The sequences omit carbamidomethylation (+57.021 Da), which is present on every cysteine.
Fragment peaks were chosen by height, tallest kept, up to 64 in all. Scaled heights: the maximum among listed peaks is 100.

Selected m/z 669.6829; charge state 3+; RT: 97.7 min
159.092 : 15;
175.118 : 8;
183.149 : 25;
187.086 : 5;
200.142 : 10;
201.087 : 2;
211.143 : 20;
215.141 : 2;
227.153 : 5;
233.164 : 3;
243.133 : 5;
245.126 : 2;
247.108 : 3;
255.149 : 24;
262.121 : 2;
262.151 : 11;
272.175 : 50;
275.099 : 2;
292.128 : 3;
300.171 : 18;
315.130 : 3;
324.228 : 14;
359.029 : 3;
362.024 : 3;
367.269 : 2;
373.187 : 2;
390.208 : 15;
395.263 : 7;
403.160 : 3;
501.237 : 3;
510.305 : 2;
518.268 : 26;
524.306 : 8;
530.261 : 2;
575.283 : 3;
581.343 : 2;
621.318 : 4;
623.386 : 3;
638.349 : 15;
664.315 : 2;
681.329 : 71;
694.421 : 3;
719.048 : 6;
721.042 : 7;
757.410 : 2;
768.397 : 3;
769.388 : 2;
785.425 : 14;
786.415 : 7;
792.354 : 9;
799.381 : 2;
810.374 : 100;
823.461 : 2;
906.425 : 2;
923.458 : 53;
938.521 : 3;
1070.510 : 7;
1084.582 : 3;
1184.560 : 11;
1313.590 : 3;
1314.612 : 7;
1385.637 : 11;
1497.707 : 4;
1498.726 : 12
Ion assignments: {"y6": 810.374, "y5": 681.329, "y7": 923.458, "a2": 272.175, "y4": 518.268, "int LP-CO": 183.149, "int LP": 211.143, "b2": 300.171, "y3": 390.208, "int PILAEN": 638.349, "imm(W)": 159.092, "int LPI": 324.228, "y9": 1184.560, "y2": 262.151, "y6-H2O": 792.354, "int PILAE": 524.306, "y1": 175.118, "int PILA": 395.263, "y8": 1070.510, "int LE": 243.133, "y12": 1497.707, "y4-NH3": 501.237, "int YQ": 292.128, "b5": 623.386, "b9": 1084.582, "y10": 1313.590, "b6": 694.421, "int AEN": 315.130, "b4": 510.305, "y3-NH3": 373.187, "y7-NH3": 906.425, "y2-NH3": 245.126, "b7": 823.461, "y5-NH3": 664.315, "int AE": 201.087}
Peptide call: WLPILAENFLEYQQSR
P(correct): 99%
Runners-up: none
Calculated monoisotopic mass: 2006.0262 Da | Explained intensity: 78% | Backbone bonds with an ion: 13 of 15 | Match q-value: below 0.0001 | Observed mass: 2006.027 Da | Stretches of unproven order: W1-L2, P3-I4

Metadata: The origin of the sample is Sordaria macrospora. Cleaved with trypsin.